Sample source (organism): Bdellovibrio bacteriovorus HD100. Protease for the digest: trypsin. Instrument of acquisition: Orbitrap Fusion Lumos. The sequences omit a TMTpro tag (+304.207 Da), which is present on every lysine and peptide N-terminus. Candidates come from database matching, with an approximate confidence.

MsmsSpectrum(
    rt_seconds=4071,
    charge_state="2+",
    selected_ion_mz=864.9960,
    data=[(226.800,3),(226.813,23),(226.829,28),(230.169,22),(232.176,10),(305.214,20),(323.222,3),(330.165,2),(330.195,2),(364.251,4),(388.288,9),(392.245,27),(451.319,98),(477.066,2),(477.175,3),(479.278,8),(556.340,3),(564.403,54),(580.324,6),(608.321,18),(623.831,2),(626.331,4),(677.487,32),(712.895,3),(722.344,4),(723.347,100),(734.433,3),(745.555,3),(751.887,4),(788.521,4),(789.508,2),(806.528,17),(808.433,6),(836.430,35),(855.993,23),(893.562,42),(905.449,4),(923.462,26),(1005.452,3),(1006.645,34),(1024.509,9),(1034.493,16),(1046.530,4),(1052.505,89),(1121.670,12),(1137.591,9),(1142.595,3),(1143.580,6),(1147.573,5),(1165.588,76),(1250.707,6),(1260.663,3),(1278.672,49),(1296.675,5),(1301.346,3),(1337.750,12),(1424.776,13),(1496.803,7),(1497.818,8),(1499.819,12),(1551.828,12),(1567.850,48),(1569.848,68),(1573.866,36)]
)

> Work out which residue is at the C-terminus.
Lysine (K)

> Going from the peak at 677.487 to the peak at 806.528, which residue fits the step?
Measured gap 129.041 versus residue mass 129.043: a match to glutamate (E).

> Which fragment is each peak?
305.21 -> intact tag; 330.17 -> ISE internal; 364.25 -> a1; 392.25 -> b1; 451.32 -> y1; 479.28 -> b2; 564.40 -> y2; 580.32 -> a3; 608.32 -> b3; 677.49 -> y3; 723.35 -> b4; 788.52 -> y4-18; 789.51 -> y4-17; 806.53 -> y4; 808.43 -> a5; 836.43 -> b5; 855.99 -> parent-18^2+; 893.56 -> y5; 905.45 -> b6-18; 923.46 -> b6; 1006.65 -> y6; 1024.51 -> a7; 1034.49 -> b7-18; 1052.51 -> b7; 1121.67 -> y7; 1137.59 -> a8; 1147.57 -> b8-18; 1165.59 -> b8; 1250.71 -> y8; 1260.66 -> b9-18; 1278.67 -> b9; 1337.75 -> y9

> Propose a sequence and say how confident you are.
SSEDISEIIK
Confidence in the match: 0.99